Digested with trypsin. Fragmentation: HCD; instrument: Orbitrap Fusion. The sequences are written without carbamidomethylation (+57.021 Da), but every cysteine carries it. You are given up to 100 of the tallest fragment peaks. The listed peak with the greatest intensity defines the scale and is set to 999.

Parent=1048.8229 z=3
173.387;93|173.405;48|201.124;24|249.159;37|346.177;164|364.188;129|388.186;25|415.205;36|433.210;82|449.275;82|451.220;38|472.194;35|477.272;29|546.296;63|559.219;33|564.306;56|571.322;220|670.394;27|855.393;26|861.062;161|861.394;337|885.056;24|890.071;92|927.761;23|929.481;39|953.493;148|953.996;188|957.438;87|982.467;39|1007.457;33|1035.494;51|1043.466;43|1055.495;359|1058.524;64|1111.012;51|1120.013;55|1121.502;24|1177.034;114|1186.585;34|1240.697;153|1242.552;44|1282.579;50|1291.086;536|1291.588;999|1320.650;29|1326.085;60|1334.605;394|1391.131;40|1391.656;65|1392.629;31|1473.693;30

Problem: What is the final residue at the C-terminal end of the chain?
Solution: The residue is arginine (R).

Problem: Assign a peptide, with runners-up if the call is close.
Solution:
1. LSYISPMNEPVGSQASCHQEGMAVPIGER, 0.99

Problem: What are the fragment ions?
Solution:
201.124: b2
346.177: b3-H2O
364.188: b3
449.275: a4
451.220: int(SYIS)
477.272: b4
546.296: b5-H2O
564.306: b5
571.322: y5
670.394: y6
927.761: y26 3+
929.481: y9
957.438: y18 2+
1035.494: b9
1055.495: y20 2+
1058.524: y10
1111.012: y21-H2O 2+
1120.013: y21 2+
1177.034: y22 2+
1186.585: y11
1242.552: y23 2+
1282.579: y24-NH3 2+
1291.086: y24 2+
1291.588: y24 2+ 13C
1326.085: y25-NH3 2+
1334.605: y25 2+
1391.131: y26 2+
1392.629: b26 2+